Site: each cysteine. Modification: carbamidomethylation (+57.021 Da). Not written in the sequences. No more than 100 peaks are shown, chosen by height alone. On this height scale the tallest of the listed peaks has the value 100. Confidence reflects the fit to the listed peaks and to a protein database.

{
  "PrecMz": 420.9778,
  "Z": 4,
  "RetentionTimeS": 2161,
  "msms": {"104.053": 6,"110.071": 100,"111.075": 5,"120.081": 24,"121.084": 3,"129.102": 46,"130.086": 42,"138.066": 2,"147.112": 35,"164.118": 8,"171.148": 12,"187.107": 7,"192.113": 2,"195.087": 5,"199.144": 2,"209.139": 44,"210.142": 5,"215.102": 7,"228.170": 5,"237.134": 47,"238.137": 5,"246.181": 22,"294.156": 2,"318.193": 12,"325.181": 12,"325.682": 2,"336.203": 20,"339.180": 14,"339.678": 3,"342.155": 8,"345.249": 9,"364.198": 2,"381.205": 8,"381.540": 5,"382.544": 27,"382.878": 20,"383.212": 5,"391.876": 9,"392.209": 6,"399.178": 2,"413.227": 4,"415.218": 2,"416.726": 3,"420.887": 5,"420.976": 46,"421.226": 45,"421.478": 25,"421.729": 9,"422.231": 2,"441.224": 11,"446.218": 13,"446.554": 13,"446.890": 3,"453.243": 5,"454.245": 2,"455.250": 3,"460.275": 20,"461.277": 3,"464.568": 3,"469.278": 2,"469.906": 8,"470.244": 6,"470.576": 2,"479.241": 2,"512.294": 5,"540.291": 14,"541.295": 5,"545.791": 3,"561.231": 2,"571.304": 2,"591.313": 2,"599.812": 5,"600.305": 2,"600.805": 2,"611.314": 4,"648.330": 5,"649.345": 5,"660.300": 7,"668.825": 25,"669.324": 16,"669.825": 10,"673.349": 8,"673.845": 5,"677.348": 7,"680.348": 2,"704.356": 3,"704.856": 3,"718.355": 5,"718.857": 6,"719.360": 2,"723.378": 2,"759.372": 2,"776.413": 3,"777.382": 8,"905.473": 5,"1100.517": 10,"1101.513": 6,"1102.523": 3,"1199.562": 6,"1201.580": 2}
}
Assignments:
y(1): 147.112
y(2): 246.181
y(3): 345.249
y(4): 460.275
y(5): 591.313
y(6): 648.330
y(7): 777.382
y(8): 905.473
y(8) 2+: 453.243
y(10) 2+: 571.304
y(10) 3+: 381.205
y(11) 2+: 599.812
y(12) 2+: 673.349
b(2): 237.134
b(3): 336.203
b(5): 540.291
b(6): 677.348
b(6) 2+: 339.180
b(7): 776.413
b(10) 2+: 545.791
b(10) 3+: 364.198
b(11) 2+: 611.314
b(12) 2+: 668.825
b(12) 3+: 446.218
b(13) 2+: 718.355
b(13) 3+: 479.241
y(1)-H2O: 129.102
y(1)-NH3: 130.086
y(2)-H2O: 228.170
y(7)-H2O: 759.372
b(3)-H2O: 318.193
a(2): 209.139
a(5): 512.294
precursor 4+: 420.976
internal VV-CO: 171.148
internal DV-CO: 187.107
internal GH: 195.087
internal VV: 199.144
internal DV: 215.102
internal GHV: 294.156
internal FGH: 342.155
internal VFGH: 441.224
imm(M): 104.053
imm(H): 110.071
imm(F): 120.081
imm(H) iso1: 111.075
imm(F) iso1: 121.084
a(2) iso1: 210.142
b(2) iso1: 238.137
b(6) 2+ iso1: 339.678
y(10) 3+ iso1: 381.540
precursor 4+ iso1: 421.226
precursor 4+ iso2: 421.478
precursor 4+ iso3: 421.729
b(12) 3+ iso1: 446.554
b(12) 3+ iso2: 446.890
y(4) iso1: 461.277
b(5) iso1: 541.295
b(12) 2+ iso1: 669.324
b(12) 2+ iso2: 669.825
y(12) 2+ iso1: 673.845
b(13) 2+ iso1: 718.857
b(13) 2+ iso2: 719.360
Ranking: {"HVVFGHVKEGMDVVK": "99%"}
PTMs: none; Formula: C76H121N21O20S; Theoretical neutral mass: 1679.8817 Da; Precursor mass error: +0.2 ppm; Explained intensity: 82%; Cleavages seen: 13 of 14

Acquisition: Sample from Homo sapiens. Digestion was done with trypsin. The experiment used HCD for fragmentation.